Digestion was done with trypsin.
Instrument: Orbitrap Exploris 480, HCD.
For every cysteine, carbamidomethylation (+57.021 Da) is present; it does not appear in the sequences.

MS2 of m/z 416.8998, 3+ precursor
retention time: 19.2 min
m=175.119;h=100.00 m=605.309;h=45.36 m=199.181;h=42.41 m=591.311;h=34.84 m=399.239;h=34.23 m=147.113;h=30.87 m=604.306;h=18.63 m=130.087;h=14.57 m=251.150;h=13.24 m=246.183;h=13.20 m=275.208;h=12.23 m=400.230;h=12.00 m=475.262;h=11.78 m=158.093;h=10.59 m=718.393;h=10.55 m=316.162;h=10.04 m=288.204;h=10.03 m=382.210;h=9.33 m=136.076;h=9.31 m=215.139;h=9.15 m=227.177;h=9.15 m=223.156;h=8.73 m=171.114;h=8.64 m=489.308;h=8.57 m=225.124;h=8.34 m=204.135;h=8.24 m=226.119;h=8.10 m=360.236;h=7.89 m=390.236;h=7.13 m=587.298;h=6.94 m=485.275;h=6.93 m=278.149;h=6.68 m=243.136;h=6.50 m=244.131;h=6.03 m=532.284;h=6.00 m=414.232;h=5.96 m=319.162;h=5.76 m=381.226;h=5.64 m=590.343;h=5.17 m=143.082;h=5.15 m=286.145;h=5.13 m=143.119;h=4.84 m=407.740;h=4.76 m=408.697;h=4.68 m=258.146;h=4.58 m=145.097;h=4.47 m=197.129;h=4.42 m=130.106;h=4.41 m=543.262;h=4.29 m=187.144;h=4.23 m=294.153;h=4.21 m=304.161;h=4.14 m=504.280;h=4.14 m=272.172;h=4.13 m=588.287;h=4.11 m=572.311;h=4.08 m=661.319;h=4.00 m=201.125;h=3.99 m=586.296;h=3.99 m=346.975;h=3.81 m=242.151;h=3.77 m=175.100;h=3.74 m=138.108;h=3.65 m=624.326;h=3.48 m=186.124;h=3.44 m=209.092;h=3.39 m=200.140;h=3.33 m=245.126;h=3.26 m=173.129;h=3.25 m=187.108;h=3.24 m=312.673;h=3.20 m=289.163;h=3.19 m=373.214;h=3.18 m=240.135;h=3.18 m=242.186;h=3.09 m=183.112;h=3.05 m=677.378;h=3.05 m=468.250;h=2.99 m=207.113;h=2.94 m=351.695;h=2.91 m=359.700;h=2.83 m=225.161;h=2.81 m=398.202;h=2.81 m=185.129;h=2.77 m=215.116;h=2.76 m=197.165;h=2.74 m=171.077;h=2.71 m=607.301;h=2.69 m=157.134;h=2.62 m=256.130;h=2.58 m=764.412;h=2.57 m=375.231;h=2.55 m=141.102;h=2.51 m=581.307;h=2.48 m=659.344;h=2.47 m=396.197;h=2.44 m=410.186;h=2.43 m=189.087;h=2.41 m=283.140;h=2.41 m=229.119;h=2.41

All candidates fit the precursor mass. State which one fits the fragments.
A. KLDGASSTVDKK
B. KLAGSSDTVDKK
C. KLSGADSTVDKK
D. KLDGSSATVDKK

Answer: A (KLDGASSTVDKK).

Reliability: 99%
Fragment ions:
y1 147.11
y2 275.21
y2²⁺ 138.11
y3 390.24
y4 489.31
y5 590.34
y6 677.38
y7 764.41
b2 242.19
b4 414.23
b5 485.28
b5²⁺ 243.14
b6 572.31
b7 659.34
y1-NH3 130.09
y3-NH3 373.21
y3-NH3²⁺ 187.11
b2-NH3 225.16
b5-NH3 468.25